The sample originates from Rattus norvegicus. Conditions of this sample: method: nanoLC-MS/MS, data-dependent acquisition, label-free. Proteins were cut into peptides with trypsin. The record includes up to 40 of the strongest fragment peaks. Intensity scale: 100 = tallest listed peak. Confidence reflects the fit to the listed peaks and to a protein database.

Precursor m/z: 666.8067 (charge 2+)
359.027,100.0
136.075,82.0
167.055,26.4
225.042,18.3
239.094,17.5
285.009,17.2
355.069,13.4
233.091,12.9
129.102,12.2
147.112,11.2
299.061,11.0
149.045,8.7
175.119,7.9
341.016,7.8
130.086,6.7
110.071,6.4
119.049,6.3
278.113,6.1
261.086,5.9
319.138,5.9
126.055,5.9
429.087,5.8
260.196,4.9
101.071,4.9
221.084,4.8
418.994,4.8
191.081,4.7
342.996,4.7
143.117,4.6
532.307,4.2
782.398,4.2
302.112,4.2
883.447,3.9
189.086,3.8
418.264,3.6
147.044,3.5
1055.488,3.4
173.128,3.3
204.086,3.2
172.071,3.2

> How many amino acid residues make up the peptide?
It contains 12 residues.

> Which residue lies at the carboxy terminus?
Lysine, symbol K.

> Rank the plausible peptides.
* YNGDTSYNSALK | 0.99

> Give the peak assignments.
{"y1-18": 129.102, "y1-17": 130.086, "immonium Y": 136.075, "y1": 147.112, "y2": 260.196, "b2-17": 261.086, "b2": 278.113, "y4": 418.264, "y5": 532.307, "y7": 782.398, "y8": 883.447, "y10": 1055.488}

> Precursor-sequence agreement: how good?
Using the theoretical m/z of 666.8070, one obtains an error of -0.4 ppm.

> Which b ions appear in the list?
b2.

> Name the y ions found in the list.
y1, y2, y4, y5, y7, y8 and y10.